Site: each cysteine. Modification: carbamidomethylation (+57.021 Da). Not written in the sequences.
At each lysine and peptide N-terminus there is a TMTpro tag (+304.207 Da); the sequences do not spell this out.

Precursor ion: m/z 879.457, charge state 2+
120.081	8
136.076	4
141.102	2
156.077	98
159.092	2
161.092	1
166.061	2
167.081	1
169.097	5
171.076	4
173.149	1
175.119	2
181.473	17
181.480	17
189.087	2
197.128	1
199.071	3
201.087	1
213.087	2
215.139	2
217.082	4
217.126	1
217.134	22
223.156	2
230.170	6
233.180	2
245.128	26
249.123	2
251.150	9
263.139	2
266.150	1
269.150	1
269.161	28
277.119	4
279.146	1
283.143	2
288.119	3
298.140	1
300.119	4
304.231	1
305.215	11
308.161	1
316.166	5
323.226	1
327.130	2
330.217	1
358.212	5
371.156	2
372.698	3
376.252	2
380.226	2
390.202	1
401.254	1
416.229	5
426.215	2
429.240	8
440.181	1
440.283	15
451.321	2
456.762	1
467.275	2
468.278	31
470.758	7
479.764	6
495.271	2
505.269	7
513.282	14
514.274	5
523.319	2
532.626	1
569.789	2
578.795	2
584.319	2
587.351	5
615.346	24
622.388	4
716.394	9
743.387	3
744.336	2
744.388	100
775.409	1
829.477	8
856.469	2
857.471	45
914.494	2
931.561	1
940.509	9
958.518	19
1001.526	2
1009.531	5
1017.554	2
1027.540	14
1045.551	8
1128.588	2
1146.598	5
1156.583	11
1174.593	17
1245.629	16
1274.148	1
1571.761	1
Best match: YFEITSEAPFLH, 99%
Calculated mass: 1756.8997 Da
Bonds covered: 11 of 11
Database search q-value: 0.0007
Peptide ends: one end was not made by the enzyme
Stretches of unproven order: none
Fragment assignments: 744.388 b3; 156.077 y1; 857.471 b4; 468.278 b1; 269.161 y2; 245.128 int(PF); 615.346 b2; 217.134 int(PF-CO); 958.518 b5; 1174.593 b7; 1245.629 b8; 440.283 a1; 513.282 y4; 1027.540 b6-H2O; 305.215 intact tag; 1156.583 b7-H2O; 251.150 y2-H2O; 716.394 a3; 940.509 b5-H2O; 1045.551 b6; 829.477 a4; 120.081 immonium F; 316.166 int(APF); 358.212 int(PFL); 1146.598 a7; 169.097 int(AP); 416.229 y3; 587.351 a2; 217.082 int(SE); 277.119 int(FE); 171.076 int(TS-H2O); 136.076 immonium Y; 288.119 int(SEA); 199.071 int(SE-H2O); 141.102 int(AP-CO); 584.319 y5; 249.123 int(FE-CO); 189.087 int(TS); 1017.554 a6; 215.139 int(IT); 495.271 y4-H2O; 197.128 int(IT-H2O); 390.202 int(FEI); 201.087 int(EA); 161.092 int(TS-CO); 298.140 int(EAP)

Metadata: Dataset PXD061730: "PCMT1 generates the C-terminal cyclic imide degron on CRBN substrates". Organisms in this study: Homo sapiens and Mus musculus. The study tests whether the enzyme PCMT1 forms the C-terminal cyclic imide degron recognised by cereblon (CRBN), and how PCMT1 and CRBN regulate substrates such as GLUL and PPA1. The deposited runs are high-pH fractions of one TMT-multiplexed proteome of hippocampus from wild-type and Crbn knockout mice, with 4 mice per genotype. The sample: run type: fraction series; material: hippocampus; tmt channels: wild type and Crbn knockout mice (4 each); fraction: 14. Proteins were proteolysed with trypsin. Acquired on Orbitrap Eclipse with HCD.